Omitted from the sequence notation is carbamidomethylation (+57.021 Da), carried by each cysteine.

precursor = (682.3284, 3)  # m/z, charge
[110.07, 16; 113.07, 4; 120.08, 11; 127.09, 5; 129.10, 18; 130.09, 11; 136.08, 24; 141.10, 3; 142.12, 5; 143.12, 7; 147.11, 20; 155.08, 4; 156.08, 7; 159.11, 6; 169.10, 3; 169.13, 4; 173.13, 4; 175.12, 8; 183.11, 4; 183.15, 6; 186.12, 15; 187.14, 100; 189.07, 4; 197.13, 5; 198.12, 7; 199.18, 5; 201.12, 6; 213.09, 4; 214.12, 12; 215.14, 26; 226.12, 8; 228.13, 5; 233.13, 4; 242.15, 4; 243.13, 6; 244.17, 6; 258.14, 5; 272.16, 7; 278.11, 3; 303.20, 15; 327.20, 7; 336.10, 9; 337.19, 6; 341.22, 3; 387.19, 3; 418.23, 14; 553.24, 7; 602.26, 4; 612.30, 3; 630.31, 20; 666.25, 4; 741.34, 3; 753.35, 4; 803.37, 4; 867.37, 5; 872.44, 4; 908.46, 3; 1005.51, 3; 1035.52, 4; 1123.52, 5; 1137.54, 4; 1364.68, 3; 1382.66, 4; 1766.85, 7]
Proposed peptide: TIGMM(ox)ITASHNLEPDN(deam)GVK
Match confidence: 0.60
Next best: TIGM(ox)MITASHNLEPDN(deam)GVK (prob. 0.40)
Precursor neutral mass: 2043.963 Da
Annotation (first sequence):
  147.11 y1
  303.20 y3
  418.23 y4
  630.31 y6
  872.44 y8
  1382.66 y13
  215.14 b2
  272.16 b3
  129.10 y1-H2O
  130.09 y1-NH3
  612.30 y6-H2O
  741.34 y7-H2O
  1766.85 y17-CH4SO
  197.13 b2-H2O
  187.14 a2
  244.17 a3
  189.07 GM internal
  213.09 PD internal
  228.13 NL internal
  243.13 LE internal
  336.10 GMM(ox) internal
  110.07 immonium H

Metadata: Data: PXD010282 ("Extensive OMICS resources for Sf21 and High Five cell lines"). The study covers Spodoptera frugiperda and Trichoplusia ni. Conditions of this sample: strain: Sf21; material: cells; extract: tryptic peptides, high pH reversed-phase prefractionated; method: MaxQuant Andromeda peak list, HCD FTMS. The digest was prepared with trypsin. Multiply charged fragments may be listed at their singly charged m/z, since the data were charge-deconvoluted.